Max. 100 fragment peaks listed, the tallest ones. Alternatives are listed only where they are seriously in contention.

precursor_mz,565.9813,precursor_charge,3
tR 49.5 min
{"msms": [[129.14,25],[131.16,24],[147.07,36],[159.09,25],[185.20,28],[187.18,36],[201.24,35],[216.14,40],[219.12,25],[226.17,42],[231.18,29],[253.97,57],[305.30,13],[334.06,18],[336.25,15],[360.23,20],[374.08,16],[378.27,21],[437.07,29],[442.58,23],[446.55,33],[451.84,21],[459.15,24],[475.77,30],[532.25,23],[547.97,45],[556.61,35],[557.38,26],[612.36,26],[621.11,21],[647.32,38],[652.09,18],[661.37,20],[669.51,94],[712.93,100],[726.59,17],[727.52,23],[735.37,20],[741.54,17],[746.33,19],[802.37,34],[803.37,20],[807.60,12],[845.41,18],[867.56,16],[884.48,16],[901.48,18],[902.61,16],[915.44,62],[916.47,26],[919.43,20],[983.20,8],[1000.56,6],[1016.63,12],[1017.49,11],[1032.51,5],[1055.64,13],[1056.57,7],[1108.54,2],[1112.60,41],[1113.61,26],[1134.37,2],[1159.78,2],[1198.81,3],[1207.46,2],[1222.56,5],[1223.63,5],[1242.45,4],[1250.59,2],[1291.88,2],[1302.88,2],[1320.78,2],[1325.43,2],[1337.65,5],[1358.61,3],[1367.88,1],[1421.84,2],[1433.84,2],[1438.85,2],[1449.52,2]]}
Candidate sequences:
1. GTISPQGPLVVDQEKK (very strong)
Mods: none
Elemental formula: C74H126N20O25
Precursor mass error: +1.0 ppm
Matched intensity: 41%
Cleavages seen: 12 of 15
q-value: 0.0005
Taxon: Danio rerio
Neutral mass: 1694.922 Da
Order not shown by the fragments: G1-T2, P8-L9, Q13-E14
Fragment assignments:
y13(2+)	712.93
y12(2+)	669.51
y10-18(2+)	547.97
y10	1112.60
y5	647.32
y1	147.07
y10(2+)	556.61
y12(3+)	446.55
b10(2+) or y13(3+)	475.77
y10 isotope	1113.61
b2	159.09
y1-18	129.14
a2	131.16
y4	532.25
y11(2+)	621.11
y6	746.33
y7	845.41
y9	1055.64
y9 isotope	1056.57
y12	1337.65
y11-18	1222.56
b11-17	1032.51
b14	1421.84

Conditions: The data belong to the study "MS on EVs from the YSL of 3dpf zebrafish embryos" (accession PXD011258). The sample was taken from Danio rerio. The sample was digested using trypsin. Instrument used: LTQ Orbitrap. Fragmentation used: HCD. MS2 resolution: low (0.5 m/z tolerance).